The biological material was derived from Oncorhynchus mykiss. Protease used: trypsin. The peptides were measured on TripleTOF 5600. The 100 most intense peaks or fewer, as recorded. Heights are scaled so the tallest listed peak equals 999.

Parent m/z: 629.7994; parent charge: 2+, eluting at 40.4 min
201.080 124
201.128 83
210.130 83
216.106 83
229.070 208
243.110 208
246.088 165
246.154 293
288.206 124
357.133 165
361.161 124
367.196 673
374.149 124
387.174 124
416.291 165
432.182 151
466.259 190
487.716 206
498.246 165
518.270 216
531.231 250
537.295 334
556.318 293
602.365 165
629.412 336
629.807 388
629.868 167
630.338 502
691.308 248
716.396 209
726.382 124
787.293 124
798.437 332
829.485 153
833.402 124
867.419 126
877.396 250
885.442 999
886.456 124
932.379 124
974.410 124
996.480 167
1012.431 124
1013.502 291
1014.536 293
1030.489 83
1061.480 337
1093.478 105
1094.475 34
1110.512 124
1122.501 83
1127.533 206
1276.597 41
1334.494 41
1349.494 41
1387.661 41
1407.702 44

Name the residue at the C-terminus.
Lysine [K].

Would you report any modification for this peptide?
No modification to report.

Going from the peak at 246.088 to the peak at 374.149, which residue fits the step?
The step is 128.061; glutamine (Q) has residue mass 128.059 and matches it.

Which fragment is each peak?
367.20  y3 +GYK
466.26  y4 +V
537.30  y5 +A
885.44  y8 +SNF
1013.50  y9 +Q
1127.53  y10 +N
246.09  b2 +MN
374.15  b3 +Q
867.42  y8-H2O
996.48  y9-NH3
498.25  y9-H2O 2+
1110.51  y10-NH3
932.38  b9-NH3

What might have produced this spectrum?
1. MNQSNFAVGYK | 0.99

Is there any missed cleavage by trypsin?
No missed cleavages.

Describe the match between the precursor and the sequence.
The deviation from the calculated m/z of 629.7979 is +2.4 ppm.